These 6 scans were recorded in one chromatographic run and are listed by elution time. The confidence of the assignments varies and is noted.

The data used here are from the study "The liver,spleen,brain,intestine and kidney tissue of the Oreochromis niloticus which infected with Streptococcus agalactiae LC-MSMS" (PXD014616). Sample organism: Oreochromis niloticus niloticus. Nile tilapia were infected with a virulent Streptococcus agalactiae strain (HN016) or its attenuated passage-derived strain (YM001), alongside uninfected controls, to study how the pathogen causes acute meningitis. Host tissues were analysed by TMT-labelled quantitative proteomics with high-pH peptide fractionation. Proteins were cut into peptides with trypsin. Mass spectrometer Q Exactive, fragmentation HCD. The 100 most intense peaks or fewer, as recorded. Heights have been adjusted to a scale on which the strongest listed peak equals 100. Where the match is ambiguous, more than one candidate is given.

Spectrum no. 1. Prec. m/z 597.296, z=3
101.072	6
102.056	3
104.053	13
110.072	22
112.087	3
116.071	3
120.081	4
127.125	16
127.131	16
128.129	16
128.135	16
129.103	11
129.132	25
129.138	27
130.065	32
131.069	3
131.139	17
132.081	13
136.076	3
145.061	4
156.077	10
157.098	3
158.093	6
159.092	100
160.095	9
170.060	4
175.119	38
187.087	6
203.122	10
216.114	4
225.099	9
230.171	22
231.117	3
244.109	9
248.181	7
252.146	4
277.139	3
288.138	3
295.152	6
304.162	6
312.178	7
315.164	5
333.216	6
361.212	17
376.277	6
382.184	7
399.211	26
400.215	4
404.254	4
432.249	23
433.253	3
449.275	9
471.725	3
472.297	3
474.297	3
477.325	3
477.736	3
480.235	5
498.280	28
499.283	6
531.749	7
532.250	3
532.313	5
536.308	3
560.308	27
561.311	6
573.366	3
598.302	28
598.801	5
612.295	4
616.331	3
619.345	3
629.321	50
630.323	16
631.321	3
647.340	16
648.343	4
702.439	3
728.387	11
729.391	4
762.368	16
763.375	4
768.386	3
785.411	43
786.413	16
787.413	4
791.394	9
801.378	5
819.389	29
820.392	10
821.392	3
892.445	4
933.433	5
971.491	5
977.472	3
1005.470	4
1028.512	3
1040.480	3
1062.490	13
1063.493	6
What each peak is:
175.119 → y1 +R
312.178 → y2 +H
399.211 → y3 +S
498.280 → y4 +V
629.321 → y5 +M
315.164 → y5(2+)
728.387 → y6 +V
785.411 → y7 +G
971.491 → y8 +W
1028.512 → y9 +G
361.212 → b1 +[TMT6plex]-M
432.249 → b2 +A
560.308 → b3 +Q
647.340 → b4 +S
762.368 → b5 +N[Deamidated]
819.389 → b6 +G
1005.470 → b7 +W
1062.490 → b8 +G
158.093 → y1-NH3
295.152 → y2-NH3
382.184 → y3-NH3
612.295 → y5-NH3
768.386 → y7-NH3
477.736 → y8-NH3(2+)
801.378 → b6-H2O
333.216 → a1
404.254 → a2
532.313 → a3
619.345 → a4
791.394 → a6
977.472 → a7
129.103 → internal-GV-CO
157.098 → internal-GV
203.122 → internal-VM-CO
216.114 → internal-GW-CO
225.099 → internal-SH
231.117 → internal-VM
244.109 → internal-GW
288.138 → internal-GVM
101.072 → Imm-Q
104.053 → Imm-M
110.072 → Imm-H
112.087 → Imm-R-NH3
159.092 → Imm-W
230.171 → cleaved tag
127.125 → reporter
127.131 → reporter
128.129 → reporter
128.135 → reporter
129.132 → reporter
129.138 → reporter
131.139 → reporter
160.095 → Imm-W+i
400.215 → y3+i
433.253 → b2+i
499.283 → y4+i
561.311 → b3+i
630.323 → y5+i
631.321 → y5+2i
648.343 → b4+i
729.391 → y6+i
763.375 → b5+i
786.413 → y7+i
787.413 → y7+2i
820.392 → b6+i
821.392 → b6+2i
1063.493 → b8+i
Best hit: [TMT6plex]-MAQSN[Deamidated]GWGVMVSHR
Assignment confidence: secure, 99%
Could also be: n/a

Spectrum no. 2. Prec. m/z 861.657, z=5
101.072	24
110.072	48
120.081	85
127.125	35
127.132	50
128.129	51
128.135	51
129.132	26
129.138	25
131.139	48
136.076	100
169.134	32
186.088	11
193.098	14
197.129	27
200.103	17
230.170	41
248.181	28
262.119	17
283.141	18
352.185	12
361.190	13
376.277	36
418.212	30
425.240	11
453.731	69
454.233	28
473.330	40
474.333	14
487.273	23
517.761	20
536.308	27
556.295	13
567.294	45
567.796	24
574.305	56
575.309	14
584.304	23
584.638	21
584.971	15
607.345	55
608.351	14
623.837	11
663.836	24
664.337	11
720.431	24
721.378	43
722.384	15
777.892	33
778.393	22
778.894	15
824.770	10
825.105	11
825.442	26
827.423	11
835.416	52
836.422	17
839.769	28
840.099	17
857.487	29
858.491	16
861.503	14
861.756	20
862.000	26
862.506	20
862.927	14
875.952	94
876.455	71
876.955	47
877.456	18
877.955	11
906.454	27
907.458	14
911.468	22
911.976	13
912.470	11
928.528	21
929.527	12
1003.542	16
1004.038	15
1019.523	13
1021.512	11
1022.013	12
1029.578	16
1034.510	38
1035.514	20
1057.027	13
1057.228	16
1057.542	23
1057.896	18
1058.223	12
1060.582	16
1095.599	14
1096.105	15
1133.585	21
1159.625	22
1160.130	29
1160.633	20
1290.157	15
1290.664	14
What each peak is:
376.277 → y1 +K[TMT6plex]
536.308 → y2 +C[Carbamidomethyl]
607.345 → y3 +A
720.431 → y4 +I
857.487 → y5 +H
928.528 → y6 +A
1029.578 → y7 +T
663.836 → y9(2+) +C[Carbamidomethyl]H
777.892 → y11(2+) +LD
827.423 → y12(2+) +V
875.952 → y13(2+) +P
584.304 → y13(3+)
911.468 → y14(2+) +A
1021.512 → y16(2+) +GY
1057.027 → y17(2+) +A
1290.157 → y22(2+)
1019.523 → y26(3+)
1057.228 → y27(3+) +I
487.273 → b3 +[TMT6plex]-GAE
574.305 → b4 +S
721.378 → b5 +F
835.416 → b6 +N
906.454 → b7 +A
1034.510 → b8 +Q
1133.585 → b9 +V
1003.542 → b17(2+)
1095.599 → b19(2+) +IA
1159.625 → b21(2+) +AG
556.295 → b4-H2O
169.134 → internal-PV-CO
186.088 → internal-NA
197.129 → internal-PV
200.103 → internal-AQ
262.119 → internal-FN
283.141 → internal-PGQ
425.240 → internal-PVLD
101.072 → Imm-Q
110.072 → Imm-H
120.081 → Imm-F
136.076 → Imm-Y
230.170 → cleaved tag
127.125 → reporter
127.132 → reporter
128.129 → reporter
128.135 → reporter
129.132 → reporter
129.138 → reporter
131.139 → reporter
575.309 → b4+i
584.638 → y13(3+)+i
584.971 → y13(3+)+2i
608.351 → y3+i
664.337 → y9(2+)+i
722.384 → b5+i
778.393 → y11(2+)+i
778.894 → y11(2+)+2i
836.422 → b6+i
858.491 → y5+i
876.455 → y13(2+)+i
876.955 → y13(2+)+2i
877.456 → y13(2+)+3i
907.458 → b7+i
911.976 → y14(2+)+i
929.527 → y6+i
1004.038 → b17(2+)+i
1022.013 → y16(2+)+i
1035.514 → b8+i
1096.105 → b19(2+)+i
1160.130 → b21(2+)+i
1160.633 → b21(2+)+2i
1290.664 → y22(2+)+i
Best hit: [TMT6plex]-GAESFNAQVIILNHPGQIAAGYAPVLDC[Carbamidomethyl]HTAHIAC[Carbamidomethyl]K[TMT6plex] picked at isotope +2
Assignment confidence: secure, 99%
Could also be: n/a

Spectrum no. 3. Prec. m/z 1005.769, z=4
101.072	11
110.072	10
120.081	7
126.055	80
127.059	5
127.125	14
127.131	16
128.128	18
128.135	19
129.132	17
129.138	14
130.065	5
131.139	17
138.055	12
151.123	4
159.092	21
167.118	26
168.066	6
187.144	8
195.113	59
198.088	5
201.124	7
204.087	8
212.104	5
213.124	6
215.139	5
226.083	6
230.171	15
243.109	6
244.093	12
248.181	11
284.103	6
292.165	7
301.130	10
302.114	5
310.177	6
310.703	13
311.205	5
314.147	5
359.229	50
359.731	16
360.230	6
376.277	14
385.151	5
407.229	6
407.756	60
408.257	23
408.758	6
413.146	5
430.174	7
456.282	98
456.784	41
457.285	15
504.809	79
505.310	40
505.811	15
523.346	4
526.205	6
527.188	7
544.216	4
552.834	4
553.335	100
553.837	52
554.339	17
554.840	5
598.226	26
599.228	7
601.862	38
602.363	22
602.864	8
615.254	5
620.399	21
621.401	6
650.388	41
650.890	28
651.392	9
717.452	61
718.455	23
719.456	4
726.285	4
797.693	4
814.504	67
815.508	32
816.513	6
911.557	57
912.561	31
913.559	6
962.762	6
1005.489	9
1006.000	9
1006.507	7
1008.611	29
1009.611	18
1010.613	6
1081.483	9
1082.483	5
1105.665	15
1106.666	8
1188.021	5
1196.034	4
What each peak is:
376.277 → y1 +K[TMT6plex]
523.346 → y2 +F
620.399 → y3 +P
310.703 → y3(2+)
717.452 → y4 +P
359.229 → y4(2+)
814.504 → y5 +P
407.756 → y5(2+)
911.557 → y6 +P
456.282 → y6(2+)
1008.611 → y7 +P
504.809 → y7(2+)
1105.665 → y8 +P
553.335 → y8(2+)
601.862 → y9(2+) +P
650.388 → y10(2+) +P
244.093 → b2 +QD
430.174 → b3 +W
544.216 → b4 +N
615.254 → b5 +A
226.083 → b2-H2O
413.146 → b3-NH3
526.205 → b4-H2O
527.188 → b4-NH3
598.226 → b5-NH3
726.285 → b6-NH3
1196.034 → b22-NH3(2+)
101.072 → a1
167.118 → internal-PP-CO
187.144 → internal-TI-CO
195.113 → internal-PP
201.124 → internal-VT
215.139 → internal-TI
243.109 → internal-QN
292.165 → internal-PPP
301.130 → internal-WN
302.114 → internal-DW
314.147 → internal-NAQ
110.072 → Imm-H
120.081 → Imm-F
159.092 → Imm-W
230.171 → cleaved tag
127.125 → reporter
127.131 → reporter
128.128 → reporter
128.135 → reporter
129.132 → reporter
129.138 → reporter
131.139 → reporter
311.205 → y3(2+)+i
359.731 → y4(2+)+i
360.230 → y4(2+)+2i
408.257 → y5(2+)+i
408.758 → y5(2+)+2i
456.784 → y6(2+)+i
457.285 → y6(2+)+2i
505.310 → y7(2+)+i
505.811 → y7(2+)+2i
553.837 → y8(2+)+i
554.339 → y8(2+)+2i
554.840 → y8(2+)+3i
599.228 → b5-NH3+i
602.363 → y9(2+)+i
602.864 → y9(2+)+2i
621.401 → y3+i
650.890 → y10(2+)+i
651.392 → y10(2+)+2i
718.455 → y4+i
719.456 → y4+2i
815.508 → y5+i
816.513 → y5+2i
912.561 → y6+i
913.559 → y6+2i
1009.611 → y7+i
1010.613 → y7+2i
1106.666 → y8+i
Best hit: QDWNAQQNLQC[Carbamidomethyl]AVTHAAGNAQTIVTPPPPPPPPFK[TMT6plex]
Assignment confidence: probable, 90%
Could also be: n/a

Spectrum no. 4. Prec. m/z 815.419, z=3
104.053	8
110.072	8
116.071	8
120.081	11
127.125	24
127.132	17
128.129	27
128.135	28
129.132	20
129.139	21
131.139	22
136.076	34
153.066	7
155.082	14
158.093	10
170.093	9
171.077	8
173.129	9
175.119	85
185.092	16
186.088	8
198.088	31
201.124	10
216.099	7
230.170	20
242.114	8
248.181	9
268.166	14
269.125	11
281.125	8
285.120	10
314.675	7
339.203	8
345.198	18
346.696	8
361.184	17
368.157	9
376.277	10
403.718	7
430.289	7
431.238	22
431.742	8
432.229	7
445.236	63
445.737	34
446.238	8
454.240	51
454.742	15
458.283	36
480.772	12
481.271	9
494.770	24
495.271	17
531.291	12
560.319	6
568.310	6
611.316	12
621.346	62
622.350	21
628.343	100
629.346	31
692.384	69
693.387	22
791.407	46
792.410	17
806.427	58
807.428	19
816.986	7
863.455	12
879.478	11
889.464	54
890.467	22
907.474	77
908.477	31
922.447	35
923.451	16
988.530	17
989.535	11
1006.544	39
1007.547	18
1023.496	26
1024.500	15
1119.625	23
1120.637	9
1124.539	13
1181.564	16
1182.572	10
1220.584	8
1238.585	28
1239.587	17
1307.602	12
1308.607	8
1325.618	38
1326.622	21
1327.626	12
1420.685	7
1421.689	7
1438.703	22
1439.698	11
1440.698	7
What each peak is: no assignments
Best hit: none found

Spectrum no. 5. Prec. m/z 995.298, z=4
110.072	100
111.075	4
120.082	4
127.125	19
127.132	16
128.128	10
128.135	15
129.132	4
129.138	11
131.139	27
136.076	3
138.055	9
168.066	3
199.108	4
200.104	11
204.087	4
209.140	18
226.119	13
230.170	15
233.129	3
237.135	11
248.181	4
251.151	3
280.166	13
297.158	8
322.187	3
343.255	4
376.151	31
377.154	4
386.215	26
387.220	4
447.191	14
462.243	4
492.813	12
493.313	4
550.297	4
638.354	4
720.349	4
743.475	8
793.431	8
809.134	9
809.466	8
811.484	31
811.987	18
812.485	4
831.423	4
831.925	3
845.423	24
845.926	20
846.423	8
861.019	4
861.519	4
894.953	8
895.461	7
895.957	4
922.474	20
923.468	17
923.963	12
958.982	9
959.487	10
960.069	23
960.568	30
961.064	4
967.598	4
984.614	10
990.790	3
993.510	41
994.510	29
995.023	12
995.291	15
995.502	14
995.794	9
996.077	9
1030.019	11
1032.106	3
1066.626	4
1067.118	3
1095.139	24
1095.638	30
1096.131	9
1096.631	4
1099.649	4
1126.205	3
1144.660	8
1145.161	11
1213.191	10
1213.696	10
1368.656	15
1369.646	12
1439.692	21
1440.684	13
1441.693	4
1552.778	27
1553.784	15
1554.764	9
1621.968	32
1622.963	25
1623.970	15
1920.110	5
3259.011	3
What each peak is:
386.215 → y4
743.475 → y5 +K[TMT6plex]
984.614 → y7 +QL
492.813 → y7(2+)
1099.649 → y8 +D
1621.968 → y13
811.484 → y13(2+)
861.019 → y14(2+) +V
960.069 → y16(2+) +PT
1066.626 → y19(2+) +AAA
1095.139 → y20(2+) +G
1144.660 → y21(2+) +V
1213.191 → y22(2+) +H
809.134 → y22(3+)
343.255 → b1 +[TMT6plex]-L
793.431 → b5
922.474 → b6 +E
993.510 → b7 +A
1368.656 → b10 +PYD
1439.692 → b11 +A
1552.778 → b12 +I
845.423 → b13(2+) +H
894.953 → b14(2+) +V
958.982 → b16(2+) +GA
1030.019 → b18(2+) +AA
967.598 → y7-NH3
990.790 → prec-NH3(4+)
199.108 → internal-PT
200.104 → internal-QA
209.140 → internal-HV-CO
226.119 → internal-PQ
237.135 → internal-HV
251.151 → internal-IH
297.158 → internal-PQA
322.187 → internal-AIH
376.151 → internal-PYD
447.191 → internal-APYD
638.354 → internal-PQALLD
110.072 → Imm-H
136.076 → Imm-Y
230.170 → cleaved tag
127.125 → reporter
127.132 → reporter
128.128 → reporter
128.135 → reporter
129.132 → reporter
129.138 → reporter
131.139 → reporter
111.075 → Imm-H+i
377.154 → internal-PYD+i
387.220 → y4+i
493.313 → y7(2+)+i
809.466 → y22(3+)+i
811.987 → y13(2+)+i
812.485 → y13(2+)+2i
845.926 → b13(2+)+i
846.423 → b13(2+)+2i
861.519 → y14(2+)+i
895.461 → b14(2+)+i
895.957 → b14(2+)+2i
959.487 → b16(2+)+i
960.568 → y16(2+)+i
961.064 → y16(2+)+2i
994.510 → b7+i
1095.638 → y20(2+)+i
1096.131 → y20(2+)+2i
1096.631 → y20(2+)+3i
1145.161 → y21(2+)+i
1213.696 → y22(2+)+i
1440.684 → b11+i
1441.693 → b11+2i
1553.784 → b12+i
1622.963 → y13+i
1623.970 → y13+2i
Best hit: [TMT6plex]-LGYTEEAPYDAIHVGAAAPTVPQALLDQLK[TMT6plex]PGGR picked at isotope +1
Assignment confidence: secure, 99%
Could also be: n/a

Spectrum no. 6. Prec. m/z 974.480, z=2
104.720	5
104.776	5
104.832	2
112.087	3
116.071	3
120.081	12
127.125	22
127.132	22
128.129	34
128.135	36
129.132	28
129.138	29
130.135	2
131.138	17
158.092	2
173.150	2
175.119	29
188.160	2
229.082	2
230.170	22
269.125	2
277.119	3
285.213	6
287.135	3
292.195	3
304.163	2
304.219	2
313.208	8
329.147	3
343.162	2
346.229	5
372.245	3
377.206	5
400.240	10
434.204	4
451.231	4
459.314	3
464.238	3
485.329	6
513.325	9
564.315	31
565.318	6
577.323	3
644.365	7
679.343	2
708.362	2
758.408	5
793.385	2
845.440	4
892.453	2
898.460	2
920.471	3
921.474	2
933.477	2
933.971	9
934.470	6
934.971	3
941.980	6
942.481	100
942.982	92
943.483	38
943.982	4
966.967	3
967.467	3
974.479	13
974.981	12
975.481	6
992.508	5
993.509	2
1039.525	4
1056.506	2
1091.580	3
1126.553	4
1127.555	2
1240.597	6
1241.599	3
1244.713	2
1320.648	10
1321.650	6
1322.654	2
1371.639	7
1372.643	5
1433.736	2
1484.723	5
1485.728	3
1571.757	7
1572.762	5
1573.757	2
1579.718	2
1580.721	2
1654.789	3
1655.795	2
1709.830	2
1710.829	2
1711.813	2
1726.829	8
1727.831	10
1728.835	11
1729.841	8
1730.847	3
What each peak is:
175.119 → y1 +R
304.163 → y2 +E
451.231 → y3 +F
564.315 → y4 +I
679.343 → y5 +D
793.385 → y6 +N
892.453 → y7 +V
1039.525 → y8 +F
1126.553 → y9 +S
1240.597 → y10 +N
1371.639 → y11 +M
1484.723 → y12 +I
1571.757 → y13 +S
377.206 → b1 +[TMT6plex]-M[Oxidation]
464.238 → b2 +S
577.323 → b3 +I
708.362 → b4 +M
1056.506 → b7 +NSF
158.092 → y1-NH3
287.135 → y2-NH3
434.204 → y3-NH3
400.240 → b2-CH4SO
513.325 → b3-CH4SO
644.365 → b4-CH4SO
758.408 → b5-CH4SO
845.440 → b6-CH4SO
992.508 → b7-CH4SO
1091.580 → b8-CH4SO
1320.648 → b10-CH4SO
1433.736 → b11-CH4SO
942.481 → prec-CH4SO(2+)
974.479 → prec(2+)
329.147 → internal-VND
343.162 → internal-NDI
112.087 → Imm-R-NH3
120.081 → Imm-F
230.170 → cleaved tag
127.125 → reporter
127.132 → reporter
128.129 → reporter
128.135 → reporter
129.132 → reporter
129.138 → reporter
130.135 → reporter
131.138 → reporter
565.318 → y4+i
942.982 → prec-CH4SO(2+)+i
943.483 → prec-CH4SO(2+)+2i
943.982 → prec-CH4SO(2+)+3i
974.981 → prec(2+)+i
975.481 → prec(2+)+2i
993.509 → b7-CH4SO+i
1127.555 → y9+i
1241.599 → y10+i
1321.650 → b10-CH4SO+i
1322.654 → b10-CH4SO+2i
1372.643 → y11+i
1485.728 → y12+i
1572.762 → y13+i
1573.757 → y13+2i
Best hit: [TMT6plex]-M[Oxidation]SIMNSFVNDIFER
Assignment confidence: favoured, 70%
Could also be: [TMT6plex]-M[Oxidation]SIMNSFVNDLFER (outside chance, 25%)